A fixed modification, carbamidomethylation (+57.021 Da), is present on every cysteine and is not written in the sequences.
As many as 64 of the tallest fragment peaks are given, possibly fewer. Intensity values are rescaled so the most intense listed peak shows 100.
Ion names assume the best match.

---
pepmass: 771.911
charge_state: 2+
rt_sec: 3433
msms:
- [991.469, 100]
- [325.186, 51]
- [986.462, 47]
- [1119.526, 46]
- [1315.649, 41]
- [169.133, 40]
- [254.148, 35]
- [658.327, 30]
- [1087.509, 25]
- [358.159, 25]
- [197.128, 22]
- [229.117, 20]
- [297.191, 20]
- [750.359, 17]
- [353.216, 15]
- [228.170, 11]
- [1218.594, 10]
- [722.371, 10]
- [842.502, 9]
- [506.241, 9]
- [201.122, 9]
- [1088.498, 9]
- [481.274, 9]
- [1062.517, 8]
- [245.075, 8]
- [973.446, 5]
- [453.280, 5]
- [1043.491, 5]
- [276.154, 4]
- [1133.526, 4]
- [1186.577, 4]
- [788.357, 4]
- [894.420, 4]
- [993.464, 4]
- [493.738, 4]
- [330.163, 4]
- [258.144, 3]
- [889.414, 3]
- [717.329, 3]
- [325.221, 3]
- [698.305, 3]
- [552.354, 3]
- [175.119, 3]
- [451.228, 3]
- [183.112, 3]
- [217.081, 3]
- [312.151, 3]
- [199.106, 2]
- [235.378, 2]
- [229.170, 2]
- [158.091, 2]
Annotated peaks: 991.469 = y9, 325.186 = int(PVGA), 1119.526 = y11, 1315.649 = y13, 169.133 = int(PV-CO), 254.148 = int(PVG), 658.327 = y13++, 197.128 = int(PV), 750.359 = y6, 228.170 = b2, 1218.594 = y12, 722.371 = y14++, 506.241 = y4, 1062.517 = y10, 973.446 = y9-H2O, 276.154 = y2, 894.420 = y8, 258.144 = y2-H2O, 325.221 = b3, 552.354 = b6
Interpretation: VKPVGAPGSPFTEEK [99%]
Modifications: none
Matched intensity: 64%
Bonds covered: 10 of 14
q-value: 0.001
Measured neutral mass: 1541.807 Da

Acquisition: Digestion of the proteins employed trypsin. MS used: Q Exactive.